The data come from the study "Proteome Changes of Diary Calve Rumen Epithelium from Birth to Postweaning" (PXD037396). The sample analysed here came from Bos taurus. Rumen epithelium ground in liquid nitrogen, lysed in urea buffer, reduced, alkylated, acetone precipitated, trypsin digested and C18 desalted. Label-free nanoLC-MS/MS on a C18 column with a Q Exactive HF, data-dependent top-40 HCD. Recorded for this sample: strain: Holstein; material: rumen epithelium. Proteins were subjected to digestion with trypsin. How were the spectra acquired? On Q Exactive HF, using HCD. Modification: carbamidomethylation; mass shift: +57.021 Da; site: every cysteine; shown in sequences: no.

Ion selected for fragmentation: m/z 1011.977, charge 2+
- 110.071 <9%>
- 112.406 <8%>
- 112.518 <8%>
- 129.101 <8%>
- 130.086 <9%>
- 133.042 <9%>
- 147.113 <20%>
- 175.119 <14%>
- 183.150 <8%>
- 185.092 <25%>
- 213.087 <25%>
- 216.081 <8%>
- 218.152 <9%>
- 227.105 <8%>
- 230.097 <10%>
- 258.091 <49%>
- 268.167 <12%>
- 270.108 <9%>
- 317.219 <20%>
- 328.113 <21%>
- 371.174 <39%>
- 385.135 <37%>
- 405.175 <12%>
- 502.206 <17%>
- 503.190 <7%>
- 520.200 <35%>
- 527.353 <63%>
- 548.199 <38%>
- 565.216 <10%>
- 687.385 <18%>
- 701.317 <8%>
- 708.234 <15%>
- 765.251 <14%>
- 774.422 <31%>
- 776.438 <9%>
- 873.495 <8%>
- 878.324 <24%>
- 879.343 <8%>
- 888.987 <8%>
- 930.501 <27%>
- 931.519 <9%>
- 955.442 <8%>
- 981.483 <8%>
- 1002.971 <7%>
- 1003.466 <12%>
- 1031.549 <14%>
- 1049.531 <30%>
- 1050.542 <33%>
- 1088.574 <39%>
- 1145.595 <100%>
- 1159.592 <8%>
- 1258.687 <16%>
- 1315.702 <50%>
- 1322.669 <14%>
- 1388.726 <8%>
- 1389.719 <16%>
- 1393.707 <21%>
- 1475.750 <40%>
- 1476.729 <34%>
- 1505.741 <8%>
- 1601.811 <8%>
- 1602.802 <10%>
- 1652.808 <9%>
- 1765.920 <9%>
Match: DPDGYCGLGGTGVSCPLGIK
Chance of being right: 90%
Modified residues: only the fixed ones | Formula: C85H135N23O30S2 | Theoretical neutral mass: 2021.9187 Da | Intensity explained: 69% | Bonds covered: 16 of 19 | From protein: Mitochondrial peptide methionine sulfoxide reductase (MSRA, P54149) | Protein positions: 213-232 | Taxon: Bos taurus | Stretches of unproven order: D1-P2, P16-L17, G18-I19
Explained peaks:
ion	m/z
y1-H2O	129.101
y1-NH3	130.086
Imm-C(cam)	133.042
y1	147.113
a2	185.092
b2	213.087
internal-CP-CO	230.097
internal-CP	258.091
internal-PLG	268.167
internal-PDG	270.108
y3	317.219
b3	328.113
internal-CPL	371.174
b4	385.135
a5	520.200
y5	527.353
b5	548.199
y6	687.385
b6	708.234
b7	765.251
y7	774.422
y8	873.495
b8	878.324
y9	930.501
precursor-H2O^2+	1002.971
precursor-NH3^2+	1003.466
y10	1031.549
y11	1088.574
y12	1145.595
y13	1258.687
y14	1315.702
y15	1475.750